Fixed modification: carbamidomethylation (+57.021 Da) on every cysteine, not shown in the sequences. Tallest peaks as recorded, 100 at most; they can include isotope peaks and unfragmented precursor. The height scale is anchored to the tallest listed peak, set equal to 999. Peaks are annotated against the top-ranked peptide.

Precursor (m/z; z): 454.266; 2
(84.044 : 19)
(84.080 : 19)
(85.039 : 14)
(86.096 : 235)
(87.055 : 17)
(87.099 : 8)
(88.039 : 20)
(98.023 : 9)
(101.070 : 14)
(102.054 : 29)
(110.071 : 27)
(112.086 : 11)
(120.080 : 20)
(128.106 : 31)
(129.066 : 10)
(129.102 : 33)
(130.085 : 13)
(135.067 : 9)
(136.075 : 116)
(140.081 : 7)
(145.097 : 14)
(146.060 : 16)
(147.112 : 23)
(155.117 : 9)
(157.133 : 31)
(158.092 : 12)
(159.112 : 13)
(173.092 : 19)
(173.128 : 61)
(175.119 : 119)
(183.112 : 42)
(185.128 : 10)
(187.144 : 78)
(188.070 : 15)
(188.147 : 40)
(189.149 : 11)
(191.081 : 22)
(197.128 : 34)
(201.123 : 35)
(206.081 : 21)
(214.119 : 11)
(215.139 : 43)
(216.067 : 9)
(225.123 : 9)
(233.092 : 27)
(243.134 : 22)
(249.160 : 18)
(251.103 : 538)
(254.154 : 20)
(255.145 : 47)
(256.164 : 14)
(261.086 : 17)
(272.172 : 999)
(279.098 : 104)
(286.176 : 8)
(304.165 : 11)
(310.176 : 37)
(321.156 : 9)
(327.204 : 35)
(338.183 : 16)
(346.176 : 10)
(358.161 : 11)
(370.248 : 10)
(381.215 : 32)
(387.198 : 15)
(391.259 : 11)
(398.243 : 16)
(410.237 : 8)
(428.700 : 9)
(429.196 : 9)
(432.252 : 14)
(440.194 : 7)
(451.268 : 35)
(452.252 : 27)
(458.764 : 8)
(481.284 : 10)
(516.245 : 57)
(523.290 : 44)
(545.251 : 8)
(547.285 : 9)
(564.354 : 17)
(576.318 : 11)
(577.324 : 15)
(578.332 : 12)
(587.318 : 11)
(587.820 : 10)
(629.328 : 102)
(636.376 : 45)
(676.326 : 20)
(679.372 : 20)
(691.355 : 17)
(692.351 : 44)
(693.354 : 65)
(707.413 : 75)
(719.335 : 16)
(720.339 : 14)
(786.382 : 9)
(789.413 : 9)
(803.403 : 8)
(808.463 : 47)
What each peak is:
147.112 y1 +K
310.176 y2 +Y
381.215 y3 +A
452.252 y4 +A
523.290 y5 +A
636.376 y6 +L
707.413 y7 +A
808.463 y8 +T
201.123 b2 +VT
129.102 y1-18
130.085 y1-17
183.112 b2-18
254.154 b3-18
173.128 a2
214.119 int AAA
256.164 int ALA
286.176 int TAL
327.204 int ALAA
84.080 immonium K-17
86.096 immonium L/I
136.075 immonium Y
87.099 immonium L/I+i
ID: VTALAAAYK [secure]
Cleavages seen: 8 of 8; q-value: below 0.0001; Observed mass: 906.517 Da

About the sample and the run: Organism: Toxoplasma gondii ME49. Experimental condition: strain: ME49; extract: in-gel tryptic digest. enzyme=trypsin. Instrument of acquisition: Orbitrap Eclipse.